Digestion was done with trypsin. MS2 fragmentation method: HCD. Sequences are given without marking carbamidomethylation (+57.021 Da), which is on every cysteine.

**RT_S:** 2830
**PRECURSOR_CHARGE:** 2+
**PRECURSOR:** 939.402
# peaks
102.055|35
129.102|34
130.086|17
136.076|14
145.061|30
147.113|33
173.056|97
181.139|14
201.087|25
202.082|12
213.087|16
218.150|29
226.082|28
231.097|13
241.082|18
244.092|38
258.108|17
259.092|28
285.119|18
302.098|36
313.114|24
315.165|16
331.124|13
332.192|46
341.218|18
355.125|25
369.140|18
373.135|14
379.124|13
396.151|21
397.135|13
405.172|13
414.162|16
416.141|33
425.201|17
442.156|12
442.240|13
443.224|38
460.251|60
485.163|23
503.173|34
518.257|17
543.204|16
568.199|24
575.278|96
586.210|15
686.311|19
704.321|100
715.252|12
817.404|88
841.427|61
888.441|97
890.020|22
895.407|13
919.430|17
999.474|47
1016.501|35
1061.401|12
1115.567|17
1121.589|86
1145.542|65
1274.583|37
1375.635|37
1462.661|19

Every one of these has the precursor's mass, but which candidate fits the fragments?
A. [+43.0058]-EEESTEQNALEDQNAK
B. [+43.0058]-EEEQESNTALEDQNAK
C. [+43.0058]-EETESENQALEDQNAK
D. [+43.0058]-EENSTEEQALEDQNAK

Option: D; peptide: [+43.0058]-EENSTEEQALEDQNAK. b and y ions matched in the spectrum: 11 for A, 11 for B, 12 for C and 18 for D.

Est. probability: 99%
Explained peaks: 102.055 = imm. E, 129.102 = y1-H2O, 130.086 = y1-NH3, 145.061 = a1, 147.113 = y1, 173.056 = b1, 202.082 = internal-NS, 213.087 = internal-TE-H2O, 218.150 = y2, 226.082 = internal-EN-H2O, 231.097 = internal-TE, 241.082 = internal-EE-H2O, 244.092 = internal-EN, 258.108 = internal-EQ, 259.092 = internal-EE, 302.098 = b2, 313.114 = internal-ENS-H2O, 315.165 = y3-NH3, 331.124 = internal-ENS, 332.192 = y3, 355.125 = internal-EDQ-H2O, 373.135 = internal-EDQ, 416.141 = b3, 442.240 = y4-H2O, 443.224 = y4-NH3, 460.251 = y4, 485.163 = b4-H2O, 503.173 = b4, 575.278 = y5, 586.210 = b5-H2O, 686.311 = y6-H2O, 704.321 = y6, 715.252 = b6-H2O, 817.404 = y7, 888.441 = y8, 999.474 = y9-NH3, 1016.501 = y9, 1061.401 = b9, 1145.542 = y10, 1274.583 = y11, 1375.635 = y12, 1462.661 = y13